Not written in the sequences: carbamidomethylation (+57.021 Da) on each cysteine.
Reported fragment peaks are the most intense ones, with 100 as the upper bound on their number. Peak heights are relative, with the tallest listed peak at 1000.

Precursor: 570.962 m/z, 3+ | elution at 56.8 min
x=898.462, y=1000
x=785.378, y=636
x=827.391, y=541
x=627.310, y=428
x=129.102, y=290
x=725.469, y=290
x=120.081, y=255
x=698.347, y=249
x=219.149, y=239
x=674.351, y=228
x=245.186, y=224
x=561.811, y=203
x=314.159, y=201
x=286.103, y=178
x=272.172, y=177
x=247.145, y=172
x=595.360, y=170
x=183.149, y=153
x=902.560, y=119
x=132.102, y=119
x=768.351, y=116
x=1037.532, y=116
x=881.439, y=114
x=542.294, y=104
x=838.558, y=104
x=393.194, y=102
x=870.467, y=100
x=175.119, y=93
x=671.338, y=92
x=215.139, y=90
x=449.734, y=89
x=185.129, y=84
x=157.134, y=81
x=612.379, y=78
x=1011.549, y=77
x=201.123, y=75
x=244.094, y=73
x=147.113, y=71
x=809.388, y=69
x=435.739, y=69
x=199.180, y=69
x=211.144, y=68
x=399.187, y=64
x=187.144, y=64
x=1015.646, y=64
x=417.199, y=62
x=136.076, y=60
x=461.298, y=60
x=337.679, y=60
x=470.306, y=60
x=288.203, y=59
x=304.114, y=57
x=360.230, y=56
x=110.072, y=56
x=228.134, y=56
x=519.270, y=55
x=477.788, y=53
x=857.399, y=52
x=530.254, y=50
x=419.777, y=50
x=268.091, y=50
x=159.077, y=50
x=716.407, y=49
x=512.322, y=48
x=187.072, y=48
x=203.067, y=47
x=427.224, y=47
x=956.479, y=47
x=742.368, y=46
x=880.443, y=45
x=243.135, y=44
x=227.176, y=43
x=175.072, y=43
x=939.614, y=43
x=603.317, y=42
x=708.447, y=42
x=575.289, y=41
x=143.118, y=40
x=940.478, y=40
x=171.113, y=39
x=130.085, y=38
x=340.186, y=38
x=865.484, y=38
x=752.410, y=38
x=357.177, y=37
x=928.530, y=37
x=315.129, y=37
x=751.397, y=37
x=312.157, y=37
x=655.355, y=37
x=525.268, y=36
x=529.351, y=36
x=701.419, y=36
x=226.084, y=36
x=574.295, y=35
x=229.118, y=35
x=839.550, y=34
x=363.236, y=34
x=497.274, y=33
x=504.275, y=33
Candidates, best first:
1. VFLADQPIEAPEEPR | high, 99%
Chemical formula: C77H119N19O25
Monoisotopic mass: 1709.8625 Da
Explained intensity: 29%
Bond coverage: 10 of 14
Precursor neutral mass: 1709.864 Da
Order taken from the database: V1-F2, A4-Q6
Marked peaks:
* 827.391 = y7
* 627.310 = y5
* 120.081 = immonium F
* 698.347 = y6
* 219.149 = a2
* 674.351 = b6
* 314.159 = y5^2
* 272.172 = y2
* 247.145 = b2
* 1037.532 = y9
* 175.119 = y1
* 809.388 = y7-18
* 360.230 = b3
* 519.270 = y9^2
* 530.254 = y4
* 940.478 = y8
* 340.186 = internal-PIE
* 315.129 = internal-ADQ
* 574.295 = y10-18^2

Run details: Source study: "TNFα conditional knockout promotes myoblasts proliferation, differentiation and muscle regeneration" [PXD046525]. The sample was obtained from Mus musculus. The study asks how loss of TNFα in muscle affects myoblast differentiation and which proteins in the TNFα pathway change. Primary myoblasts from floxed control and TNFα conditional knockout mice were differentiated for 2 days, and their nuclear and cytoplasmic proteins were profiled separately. Conditions of this sample: material: primary myoblasts; genotype: floxed control (Tnf flox); time: 2 days differentiation; extract: nuclear protein fraction. Protease used: trypsin. Acquired on Orbitrap Exploris 480 with HCD.